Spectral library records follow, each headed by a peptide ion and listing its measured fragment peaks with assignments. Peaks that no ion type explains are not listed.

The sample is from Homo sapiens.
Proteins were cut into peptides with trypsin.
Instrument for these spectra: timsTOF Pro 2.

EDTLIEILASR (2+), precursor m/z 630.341
227.067 | 3 [b2-H2O+]; 328.117 | 10 [b3-H2O+]; 328.221 | 2 [int(TLI)]; 333.187 | 5 [y3+]; 346.126 | 15 [b3+]; 441.195 | 9 [b4-H2O+]; 446.272 | 17 [y4+]; 554.283 | 6 [b5-H2O+]; 559.351 | 35 [y5+]; 670.383 | 2 [y6-H2O+]
671.374 | 7 [y6-NH3+]; 688.397 | 100 [y6+]; 783.476 | 4 [y7-H2O+]; 801.479 | 70 [y7+]; 814.414 | 2 [b7+]; 914.568 | 8 [y8+]; 1015.610 | 11 [y9+]; 1130.643 | 4 [y10+]
How sure: 0.99

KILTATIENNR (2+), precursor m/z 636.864
327.273 | 3 [a3+]; 403.201 | 3 [y3+]; 527.351 | 4 [b5+]; 532.242 | 2 [y4+]; 627.858 | 8 [prec-H2O++]; 628.355 | 14 [prec-NH3++]; 645.329 | 8 [y5+]; 746.374 | 14 [y6+]; 817.413 | 21 [y7+]; 900.444 | 2 [y8-H2O+]
918.458 | 30 [y8+]; 1031.542 | 32 [y9+]; 1144.624 | 10 [y10+]; 1272.718 | 100 [prec+]
How sure: 0.99

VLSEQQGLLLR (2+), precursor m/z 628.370
384.259 | 3 [y3-NH3+]; 401.282 | 3 [y3+]; 411.217 | 8 [b4-H2O+]; 514.366 | 7 [y4+]; 571.392 | 37 [y5+]; 682.423 | 5 [y6-NH3+]; 699.446 | 47 [y6+]; 810.483 | 7 [y7-NH3+]; 827.507 | 42 [y7+]; 956.547 | 23 [y8+]
1026.554 | 14 [y9-NH3+]; 1043.580 | 100 [y9+]; 1156.657 | 4 [y10+]
How sure: 0.99